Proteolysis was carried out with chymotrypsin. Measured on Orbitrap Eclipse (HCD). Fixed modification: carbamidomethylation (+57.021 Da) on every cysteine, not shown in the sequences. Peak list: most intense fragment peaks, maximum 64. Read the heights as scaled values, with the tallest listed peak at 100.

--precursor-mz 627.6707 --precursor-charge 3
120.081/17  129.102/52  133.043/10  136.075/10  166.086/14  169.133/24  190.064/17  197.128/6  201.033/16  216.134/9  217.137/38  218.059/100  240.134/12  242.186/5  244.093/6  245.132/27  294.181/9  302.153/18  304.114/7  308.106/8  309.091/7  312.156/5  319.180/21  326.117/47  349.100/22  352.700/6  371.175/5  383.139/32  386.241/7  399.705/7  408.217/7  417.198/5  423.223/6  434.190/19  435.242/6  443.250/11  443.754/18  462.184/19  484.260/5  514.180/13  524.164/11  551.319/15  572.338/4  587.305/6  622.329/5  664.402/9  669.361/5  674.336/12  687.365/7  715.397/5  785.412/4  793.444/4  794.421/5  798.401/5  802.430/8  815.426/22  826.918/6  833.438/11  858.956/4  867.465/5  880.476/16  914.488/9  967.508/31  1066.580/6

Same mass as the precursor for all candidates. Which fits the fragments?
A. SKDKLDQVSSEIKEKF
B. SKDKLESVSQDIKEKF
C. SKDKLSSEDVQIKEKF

A fits best.

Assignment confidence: high
Matched peaks: 120.081 -> F immonium, 166.086 -> y1, 216.134 -> b2, 294.181 -> y2, 304.114 -> SSE internal, 386.241 -> KEK internal, 399.705 -> b7-NH3^2, 408.217 -> b7^2, 417.198 -> SSEI internal, 423.223 -> y3, 484.260 -> y8^2, 551.319 -> y4, 572.338 -> b5, 664.402 -> y5, 669.361 -> b6-H2O, 687.365 -> b6, 785.412 -> b14-H2O^2, 793.444 -> y6, 794.421 -> b14^2, 798.401 -> b7-NH3, 815.426 -> b7, 833.438 -> y14^2, 880.476 -> y7, 914.488 -> b8, 967.508 -> y8, 1066.580 -> y9